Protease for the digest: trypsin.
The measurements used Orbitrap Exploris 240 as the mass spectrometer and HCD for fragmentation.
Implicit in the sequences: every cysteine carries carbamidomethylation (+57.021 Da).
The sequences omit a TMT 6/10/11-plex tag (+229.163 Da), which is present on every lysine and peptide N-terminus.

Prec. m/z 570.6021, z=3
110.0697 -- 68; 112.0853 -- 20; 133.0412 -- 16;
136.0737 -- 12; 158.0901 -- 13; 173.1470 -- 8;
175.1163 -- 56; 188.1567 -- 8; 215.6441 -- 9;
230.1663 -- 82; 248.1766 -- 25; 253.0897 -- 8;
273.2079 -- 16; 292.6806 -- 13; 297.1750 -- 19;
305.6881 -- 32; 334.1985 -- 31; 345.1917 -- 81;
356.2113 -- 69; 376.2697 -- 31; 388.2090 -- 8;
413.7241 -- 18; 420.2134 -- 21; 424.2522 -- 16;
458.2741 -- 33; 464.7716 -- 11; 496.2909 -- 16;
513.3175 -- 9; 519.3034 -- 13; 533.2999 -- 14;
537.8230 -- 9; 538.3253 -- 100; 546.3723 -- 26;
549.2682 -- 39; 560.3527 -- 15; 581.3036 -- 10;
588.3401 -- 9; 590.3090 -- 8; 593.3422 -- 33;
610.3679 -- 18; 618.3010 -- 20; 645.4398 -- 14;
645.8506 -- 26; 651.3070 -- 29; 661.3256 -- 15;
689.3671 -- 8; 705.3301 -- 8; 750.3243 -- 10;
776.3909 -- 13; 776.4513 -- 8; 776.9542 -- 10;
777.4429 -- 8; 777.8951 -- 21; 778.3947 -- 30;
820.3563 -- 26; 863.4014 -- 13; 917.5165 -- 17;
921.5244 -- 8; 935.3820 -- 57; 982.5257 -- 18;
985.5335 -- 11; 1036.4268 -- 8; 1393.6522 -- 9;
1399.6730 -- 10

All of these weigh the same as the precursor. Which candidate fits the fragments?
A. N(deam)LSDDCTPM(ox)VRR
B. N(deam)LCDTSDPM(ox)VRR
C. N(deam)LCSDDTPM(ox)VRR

Candidate C: N(deam)LCSDDTPM(ox)VRR. Matched b and y ion counts: 7 for A, 6 for B and 10 for C.

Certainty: confident, 98%
Explained peaks: 112.0853 R-NH3 immonium; 133.0412 C(cam) immonium; 158.0901 y1-NH3; 175.1163 y1; 215.6441 y3^2; 230.1663 intact tag; 345.1917 b1; 356.2113 y6-CH4SO^2; 388.2090 y6^2; 458.2741 b2; 513.3175 y4-CH4SO; 549.2682 parent-CH4SO^3; 590.3090 a3; 610.3679 y5-CH4SO; 618.3010 b3; 705.3301 b4; 820.3563 b5; 935.3820 b6; 1036.4268 b7